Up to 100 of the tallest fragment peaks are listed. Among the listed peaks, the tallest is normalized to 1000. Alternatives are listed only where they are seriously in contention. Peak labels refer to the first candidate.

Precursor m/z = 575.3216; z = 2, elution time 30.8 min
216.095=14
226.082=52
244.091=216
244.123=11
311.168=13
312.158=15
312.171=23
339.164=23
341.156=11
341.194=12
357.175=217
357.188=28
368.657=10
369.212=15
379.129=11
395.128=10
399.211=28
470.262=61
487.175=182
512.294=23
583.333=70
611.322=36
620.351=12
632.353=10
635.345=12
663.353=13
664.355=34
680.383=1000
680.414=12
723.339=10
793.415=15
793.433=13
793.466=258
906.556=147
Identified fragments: y3 +SHR = 399.211, y4 +L = 512.294, y5 +A = 583.333, y6 +P = 680.383, y7 +L = 793.466, y8 +I = 906.556, b2 +DQ = 244.091, b3 +I = 357.175, b4 +L = 470.262, y6-NH3 = 663.353, b2-H2O = 226.082, b3-H2O = 339.164, b6-H2O = 620.351, a2 = 216.095, int. PALS = 369.212
Likeliest peptide: DQILPALSHR (0.99)
Mods: none
Calculated monoisotopic mass: 1148.6302 Da
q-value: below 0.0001
Protein's organism: Caulobacter vibrioides
Measured neutral mass: 1148.629 Da
Order taken from the database: D1-Q2, S8-R10

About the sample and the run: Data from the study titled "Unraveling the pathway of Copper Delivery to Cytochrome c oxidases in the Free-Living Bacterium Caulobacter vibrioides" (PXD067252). Sample source (organism): Caulobacter vibrioides NA1000. The digestion used trypsin. Acquired on timsTOF Pro.